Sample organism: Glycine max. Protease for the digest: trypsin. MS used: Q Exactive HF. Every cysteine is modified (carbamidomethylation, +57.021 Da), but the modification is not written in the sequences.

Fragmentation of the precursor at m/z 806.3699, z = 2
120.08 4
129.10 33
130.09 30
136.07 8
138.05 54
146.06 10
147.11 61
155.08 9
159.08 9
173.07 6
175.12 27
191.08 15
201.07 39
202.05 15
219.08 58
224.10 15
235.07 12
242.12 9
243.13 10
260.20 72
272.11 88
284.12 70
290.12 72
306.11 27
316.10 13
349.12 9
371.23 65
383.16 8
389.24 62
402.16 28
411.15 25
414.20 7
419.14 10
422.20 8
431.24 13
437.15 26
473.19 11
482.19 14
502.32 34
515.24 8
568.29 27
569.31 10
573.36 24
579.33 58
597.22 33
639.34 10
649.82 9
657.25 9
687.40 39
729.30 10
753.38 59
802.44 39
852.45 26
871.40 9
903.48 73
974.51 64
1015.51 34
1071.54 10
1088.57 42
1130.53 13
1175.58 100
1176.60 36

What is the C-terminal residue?
Lysine, written K.

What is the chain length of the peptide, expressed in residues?
A total of 15 residues.

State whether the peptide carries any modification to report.
Yes. The peptide carries the following: oxidation on M4.

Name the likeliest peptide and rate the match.
MSAM(ox)SNATDNAIELK
Match probability: 99%
Alternatives: none found

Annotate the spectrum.
147.11 y1 | 260.20 y2 | 389.24 y3 | 502.32 y4 | 573.36 y5 | 687.40 y6 | 802.44 y7 | 903.48 y8 | 974.51 y9 | 1088.57 y10 | 1175.58 y11 | 219.08 b2 | 290.12 b3 | 437.15 b4 | 129.10 y1-H2O | 130.09 y1-NH3 | 371.23 y3-H2O | 1071.54 y10-NH3 | 201.07 b2-H2O | 272.11 b3-H2O | 419.14 b4-H2O | 191.08 a2 | 159.08 internal SA | 235.07 internal M(ox)S | 243.13 internal IE | 306.11 internal SAM(ox) | 349.12 internal M(ox)SN | 402.16 internal NATD | 414.20 internal DNAI

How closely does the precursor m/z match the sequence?
We calculate m/z 806.3713, so the error is -1.7 ppm.